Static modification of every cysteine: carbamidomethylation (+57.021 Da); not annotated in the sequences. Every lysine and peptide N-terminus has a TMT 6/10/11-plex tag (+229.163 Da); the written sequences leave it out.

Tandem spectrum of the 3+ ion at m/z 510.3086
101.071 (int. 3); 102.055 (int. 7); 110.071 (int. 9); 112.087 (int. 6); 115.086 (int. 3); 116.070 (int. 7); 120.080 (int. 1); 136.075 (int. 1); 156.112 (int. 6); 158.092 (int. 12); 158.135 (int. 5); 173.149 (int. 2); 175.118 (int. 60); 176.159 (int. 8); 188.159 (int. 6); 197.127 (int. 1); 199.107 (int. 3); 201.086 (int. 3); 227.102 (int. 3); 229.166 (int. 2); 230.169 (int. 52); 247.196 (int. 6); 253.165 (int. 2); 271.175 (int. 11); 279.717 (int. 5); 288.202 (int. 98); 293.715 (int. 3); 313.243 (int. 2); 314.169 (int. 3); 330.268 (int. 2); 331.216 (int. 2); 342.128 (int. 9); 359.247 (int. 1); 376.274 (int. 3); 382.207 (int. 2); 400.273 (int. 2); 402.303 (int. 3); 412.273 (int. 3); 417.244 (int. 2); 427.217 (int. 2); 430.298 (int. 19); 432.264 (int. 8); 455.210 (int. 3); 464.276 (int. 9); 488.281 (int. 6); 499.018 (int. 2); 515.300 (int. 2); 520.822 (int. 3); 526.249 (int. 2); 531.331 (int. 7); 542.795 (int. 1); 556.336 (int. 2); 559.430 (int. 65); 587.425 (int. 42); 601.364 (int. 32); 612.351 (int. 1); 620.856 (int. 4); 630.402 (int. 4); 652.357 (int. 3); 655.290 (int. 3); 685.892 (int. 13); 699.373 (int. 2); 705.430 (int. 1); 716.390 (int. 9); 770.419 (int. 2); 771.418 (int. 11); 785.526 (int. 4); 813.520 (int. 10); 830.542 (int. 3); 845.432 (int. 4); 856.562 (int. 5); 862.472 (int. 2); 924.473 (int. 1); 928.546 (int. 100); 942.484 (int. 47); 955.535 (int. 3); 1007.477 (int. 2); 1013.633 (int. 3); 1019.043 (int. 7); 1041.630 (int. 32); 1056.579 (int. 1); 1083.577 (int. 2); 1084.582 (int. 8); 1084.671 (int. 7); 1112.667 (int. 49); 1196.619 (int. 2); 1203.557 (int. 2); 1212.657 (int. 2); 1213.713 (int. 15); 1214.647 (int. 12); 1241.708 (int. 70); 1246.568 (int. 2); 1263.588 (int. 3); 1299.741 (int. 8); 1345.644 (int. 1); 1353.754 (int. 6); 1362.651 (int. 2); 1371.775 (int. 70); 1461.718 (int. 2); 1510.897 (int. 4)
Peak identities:
102.055	immonium E
112.087	immonium R-NH3
158.092	y1-NH3
175.118	y1
199.107	int. PE-CO
201.086	int. AE
227.102	int. PE
230.169	cleaved tag
271.175	y2-NH3
288.202	y2
314.169	int. IAE
342.128	int. PED
417.244	y3
455.210	int. PEDI
488.281	y4
526.249	int. PEDIA
559.430	a1
587.425	b1
601.364	y5
612.351	b7-H2O^2+
655.290	int. PEDIAE
716.390	y6
785.526	a3
813.520	b3
845.432	y7
924.473	y8-H2O
928.546	b4
942.484	y8
1013.633	a5
1041.630	b5
1084.671	a6
1112.667	b6
1213.713	a7
1241.708	b7
Best candidate: KPEDIAEIR
Probability correct: 99%
Close rivals: n/a
Molecular formula: C62[13C]8H119N15[15N]2O20
Theoretical neutral mass: 1527.9026 Da
Matched intensity: 70%
Protein: Pyruvate kinase (NEMVEDRAFT_v1g157664, A7RER9)
Protein's organism: Nematostella vectensis
Measured neutral mass: 1527.904 Da

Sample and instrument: Sampled organism(s): Nematostella vectensis. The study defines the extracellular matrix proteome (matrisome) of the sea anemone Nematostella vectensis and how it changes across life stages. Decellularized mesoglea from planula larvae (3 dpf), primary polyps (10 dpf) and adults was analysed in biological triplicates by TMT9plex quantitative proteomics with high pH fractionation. The sample: material: decellularized mesoglea (extracellular matrix). The protease used was trypsin. Note that the instrument was Q Exactive.